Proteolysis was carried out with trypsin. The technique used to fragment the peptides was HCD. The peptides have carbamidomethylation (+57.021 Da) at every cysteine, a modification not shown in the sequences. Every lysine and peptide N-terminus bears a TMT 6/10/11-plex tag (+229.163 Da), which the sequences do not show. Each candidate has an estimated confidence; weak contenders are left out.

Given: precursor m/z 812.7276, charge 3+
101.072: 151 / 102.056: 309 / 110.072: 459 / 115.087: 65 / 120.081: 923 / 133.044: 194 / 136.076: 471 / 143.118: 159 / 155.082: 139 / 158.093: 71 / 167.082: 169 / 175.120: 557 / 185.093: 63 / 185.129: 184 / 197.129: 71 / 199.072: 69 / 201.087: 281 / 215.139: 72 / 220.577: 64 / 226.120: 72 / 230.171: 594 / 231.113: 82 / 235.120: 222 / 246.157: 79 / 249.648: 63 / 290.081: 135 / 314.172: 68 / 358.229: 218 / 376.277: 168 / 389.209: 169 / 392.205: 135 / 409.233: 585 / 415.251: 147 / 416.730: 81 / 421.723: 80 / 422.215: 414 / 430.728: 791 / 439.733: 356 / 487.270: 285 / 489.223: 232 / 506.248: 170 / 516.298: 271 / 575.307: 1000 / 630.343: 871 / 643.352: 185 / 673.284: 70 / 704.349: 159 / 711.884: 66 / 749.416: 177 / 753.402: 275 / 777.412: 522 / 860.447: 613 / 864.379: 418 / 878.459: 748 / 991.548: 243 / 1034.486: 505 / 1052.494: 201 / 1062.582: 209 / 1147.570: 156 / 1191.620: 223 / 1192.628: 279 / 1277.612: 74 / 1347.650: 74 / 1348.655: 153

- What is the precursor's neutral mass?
  Mass (neutral) 2435.161 Da, computed as (m/z − 1.00728) × 3.

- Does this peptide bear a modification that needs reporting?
  Yes. Present: phosphorylation on S16.

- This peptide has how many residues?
  19 residues long.

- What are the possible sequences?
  {"QGTNFTLAELGICEPS(+79.97)PHR": "secure"}

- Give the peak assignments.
  101.072 [immonium Q] | 102.056 [immonium E] | 110.072 [immonium H] | 120.081 [immonium F] | 133.044 [immonium C(cam)] | 158.093 [y1-NH3] | 175.120 [y1] | 185.129 [int LA] | 197.129 [int TL-H2O] | 201.087 [int AE] | 215.139 [int TL] | 230.171 [tag ion] | 235.120 [int PH] | 290.081 [int CE] | 314.172 [int LAE] | 358.229 [b1] | 392.205 [y3-NH3] | 409.233 [y3] | 415.251 [b2] | 516.298 [b3] | 575.307 [y5-H3PO4] | 630.343 [b4] | 673.284 [y5] | 704.349 [y6-H3PO4] | 749.416 [a5] | 777.412 [b5] | 860.447 [b6-H2O] | 864.379 [y7-H3PO4] | 878.459 [b6] | 991.548 [b7] | 1034.486 [y9-H3PO4] | 1062.582 [b8] | 1147.570 [y10-H3PO4] | 1191.620 [b9] | 1192.628 [b9 isotope] | 1347.650 [y12-H3PO4]

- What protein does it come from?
  Teneurin-2 (Tenm2, Q9WTS5), residues 75 to 93.

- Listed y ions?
  y1, y3 and y5.

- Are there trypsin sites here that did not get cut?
  Zero.